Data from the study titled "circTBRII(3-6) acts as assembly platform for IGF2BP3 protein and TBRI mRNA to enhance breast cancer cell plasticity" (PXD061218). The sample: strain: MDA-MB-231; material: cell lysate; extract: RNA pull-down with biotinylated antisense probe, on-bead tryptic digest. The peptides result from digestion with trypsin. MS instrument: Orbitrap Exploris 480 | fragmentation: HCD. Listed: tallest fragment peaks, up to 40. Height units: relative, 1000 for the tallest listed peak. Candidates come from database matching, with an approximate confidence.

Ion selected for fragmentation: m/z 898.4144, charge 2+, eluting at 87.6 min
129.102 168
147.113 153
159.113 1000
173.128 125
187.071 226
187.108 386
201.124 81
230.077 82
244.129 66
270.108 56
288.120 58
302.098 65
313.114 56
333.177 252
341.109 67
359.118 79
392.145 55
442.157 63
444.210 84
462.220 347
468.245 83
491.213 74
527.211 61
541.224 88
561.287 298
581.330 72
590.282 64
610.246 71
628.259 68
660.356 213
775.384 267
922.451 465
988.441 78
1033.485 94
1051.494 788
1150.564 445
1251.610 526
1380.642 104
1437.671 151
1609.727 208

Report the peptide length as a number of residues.
A total of 17 residues.

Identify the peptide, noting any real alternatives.
1. SVGDGETVEFDVVEGEK [99%]

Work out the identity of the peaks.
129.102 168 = y1-H2O
147.113 153 = y1
159.113 1000 = a2
173.128 125 = TV-CO internal
187.071 226 = GE internal
187.108 386 = b2
201.124 81 = TV internal
230.077 82 = GDG internal
244.129 66 = b3
270.108 56 = GET-H2O internal
288.120 58 = GET internal
302.098 65 = DGE internal
313.114 56 = ?
333.177 252 = y3
341.109 67 = ?
359.118 79 = GDGE internal
392.145 55 = EFD internal
442.157 63 = ?
444.210 84 = y4-H2O
462.220 347 = y4
468.245 83 = ?
491.213 74 = VEFD internal
527.211 61 = b6-H2O
541.224 88 = ?
561.287 298 = y5
581.330 72 = ?
590.282 64 = ?
610.246 71 = ?
628.259 68 = b7-H2O
660.356 213 = y6
775.384 267 = y7
922.451 465 = y8
988.441 78 = ?
1033.485 94 = y9-H2O
1051.494 788 = y9
1150.564 445 = y10
1251.610 526 = y11
1380.642 104 = y12
1437.671 151 = y13
1609.727 208 = y15

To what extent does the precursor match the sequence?
Against the calculated m/z of 898.4153, the error is -0.9 ppm.

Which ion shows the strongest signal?
You are looking at a2 at m/z 159.113, which corresponds to the first 2 residues (SV), charge 1+, minus CO.

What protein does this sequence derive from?
Y-box-binding protein 1 (YBX1, P67809), residues 102 to 118 (not unique: other genes encoding it, 2).